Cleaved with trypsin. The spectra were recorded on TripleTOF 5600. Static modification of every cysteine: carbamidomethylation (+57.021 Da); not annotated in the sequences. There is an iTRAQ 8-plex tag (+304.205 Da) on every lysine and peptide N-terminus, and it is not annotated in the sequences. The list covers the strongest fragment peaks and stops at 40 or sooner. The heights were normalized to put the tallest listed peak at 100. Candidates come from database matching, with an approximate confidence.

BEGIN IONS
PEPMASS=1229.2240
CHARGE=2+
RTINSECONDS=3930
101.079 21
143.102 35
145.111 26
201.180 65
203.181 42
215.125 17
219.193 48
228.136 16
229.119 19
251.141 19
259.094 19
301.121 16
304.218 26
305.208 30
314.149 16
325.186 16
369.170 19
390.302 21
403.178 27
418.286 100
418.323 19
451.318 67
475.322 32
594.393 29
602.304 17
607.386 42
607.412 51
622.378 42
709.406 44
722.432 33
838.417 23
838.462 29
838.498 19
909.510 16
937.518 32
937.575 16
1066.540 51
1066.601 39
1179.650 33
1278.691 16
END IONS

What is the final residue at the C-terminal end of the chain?
K (lysine).

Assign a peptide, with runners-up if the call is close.
LGFSEVELVQMVVDGVK [near certain]

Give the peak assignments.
{"451.318": "y1+ +K", "607.412": "y3+ +GV", "722.432": "y4+ +D", "475.322": "b2+ +LG", "622.378": "b3+ +F", "709.406": "b4+ +S", "838.462": "b5+ +E", "937.518": "b6+ +V", "1179.650": "b8+ +EL", "909.510": "y14-H2O++", "390.302": "a1+", "594.393": "a3+"}